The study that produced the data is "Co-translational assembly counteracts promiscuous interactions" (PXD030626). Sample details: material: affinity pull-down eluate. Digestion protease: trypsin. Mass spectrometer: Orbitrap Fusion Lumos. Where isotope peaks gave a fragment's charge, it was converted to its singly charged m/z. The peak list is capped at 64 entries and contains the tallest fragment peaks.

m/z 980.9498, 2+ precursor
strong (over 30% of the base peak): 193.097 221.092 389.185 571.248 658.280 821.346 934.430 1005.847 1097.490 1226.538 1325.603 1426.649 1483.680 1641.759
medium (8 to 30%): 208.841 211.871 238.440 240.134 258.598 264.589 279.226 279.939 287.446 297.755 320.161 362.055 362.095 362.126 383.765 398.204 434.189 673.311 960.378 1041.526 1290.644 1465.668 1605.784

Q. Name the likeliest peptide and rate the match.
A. GYVSAGTVEYLYSHDDGK
Estimated probability: 99%

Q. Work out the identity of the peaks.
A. {"y4+": 434.189, "y5+": 571.248, "y6+": 658.280, "y7+": 821.346, "y8+": 934.430, "y9+": 1097.490, "y10+": 1226.538, "y11+": 1325.603, "y12+": 1426.649, "y13+": 1483.680, "y15+": 1641.759, "b2+": 221.092, "b3+": 320.161, "y13-H2O+": 1465.668, "b4-H2O+": 389.185, "a2+": 193.097}

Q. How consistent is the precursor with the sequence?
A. The calculated m/z is 980.9498, so the error is 0.0 ppm.

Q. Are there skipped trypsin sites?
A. No, none.

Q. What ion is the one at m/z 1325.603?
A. The ion y11+ accounts for m/z 1325.603: the last 11 residues (VEYLYSHDDGK), charge 1+.

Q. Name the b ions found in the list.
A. b2 and b3.